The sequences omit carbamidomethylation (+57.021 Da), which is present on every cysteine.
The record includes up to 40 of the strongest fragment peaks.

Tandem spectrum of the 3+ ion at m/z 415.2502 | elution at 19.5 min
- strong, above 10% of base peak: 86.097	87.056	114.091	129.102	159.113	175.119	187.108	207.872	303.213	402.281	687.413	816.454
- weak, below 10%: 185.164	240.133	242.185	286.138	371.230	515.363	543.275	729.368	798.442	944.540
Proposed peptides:
1) SVLKEGDIVKR	firm, 99%
Calculated mass: 1242.7296 Da
Mass error: -0.7 ppm
Intensity explained: 68%
Cleavages seen: 8 of 10
Neutral mass: 1242.729 Da
Stretches of unproven order: S1-V2, G6-D7
Interpreted peaks: y1 (175.119), y2 (303.213), y3 (402.281), y4 (515.363), y6 (687.413), y7 (816.454), y8 (944.540), b2 (187.108), b7 (729.368), y7-H2O (798.442), a2 (159.113), LK internal (242.185), GDI internal (286.138), LKE internal (371.230), L/I immonium (86.097)

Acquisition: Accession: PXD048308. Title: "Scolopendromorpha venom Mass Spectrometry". The sample: organism: Hemiscolopendra marginata; material: whole venom; extract: tryptic digest with spiked E. coli protein standards. Proteins were proteolysed with trypsin. The instrument in this experiment was Q Exactive HF.